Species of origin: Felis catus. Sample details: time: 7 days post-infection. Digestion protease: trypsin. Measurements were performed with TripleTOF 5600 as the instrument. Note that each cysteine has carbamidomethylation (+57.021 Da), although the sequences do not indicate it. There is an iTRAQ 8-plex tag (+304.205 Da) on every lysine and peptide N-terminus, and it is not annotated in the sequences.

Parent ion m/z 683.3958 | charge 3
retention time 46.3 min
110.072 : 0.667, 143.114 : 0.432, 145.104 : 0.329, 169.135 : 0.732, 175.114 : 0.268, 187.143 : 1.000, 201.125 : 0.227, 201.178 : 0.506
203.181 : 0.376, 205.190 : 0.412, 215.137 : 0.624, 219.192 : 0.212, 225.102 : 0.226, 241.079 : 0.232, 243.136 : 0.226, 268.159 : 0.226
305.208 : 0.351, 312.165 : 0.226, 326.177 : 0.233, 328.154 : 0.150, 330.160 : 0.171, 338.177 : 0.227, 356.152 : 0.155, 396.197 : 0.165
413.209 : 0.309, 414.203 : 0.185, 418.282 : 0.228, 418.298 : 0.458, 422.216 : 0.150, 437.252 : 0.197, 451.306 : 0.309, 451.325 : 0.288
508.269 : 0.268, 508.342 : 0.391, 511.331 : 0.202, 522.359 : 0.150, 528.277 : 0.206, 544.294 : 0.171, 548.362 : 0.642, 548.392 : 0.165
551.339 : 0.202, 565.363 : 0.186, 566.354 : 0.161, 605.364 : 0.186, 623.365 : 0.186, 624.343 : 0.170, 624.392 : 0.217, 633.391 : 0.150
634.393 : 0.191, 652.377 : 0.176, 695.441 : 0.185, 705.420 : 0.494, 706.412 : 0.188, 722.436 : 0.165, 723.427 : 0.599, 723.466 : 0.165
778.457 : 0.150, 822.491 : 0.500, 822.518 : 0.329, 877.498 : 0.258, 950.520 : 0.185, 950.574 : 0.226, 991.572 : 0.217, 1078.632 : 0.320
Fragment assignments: 451.33 (y1), 548.36 (y2), 418.30 (b1), 565.36 (b2), 723.43 (b4), 822.49 (b5), 950.57 (b6), 1078.63 (b7), 634.39 (b3-H2O), 705.42 (b4-H2O), 624.39 (a3), 695.44 (a4)
Likeliest peptide: IFSAVQQFFQPK
Conf.: 0.98
Mods: only the fixed ones
Formula: C84[13C]14H150N22[15N]2O23
Monoisotopic mass: 2047.1716 Da
Share of listed intensity explained: 23%
Backbone bonds with an ion: 8 of 11
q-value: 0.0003
Species: Felis catus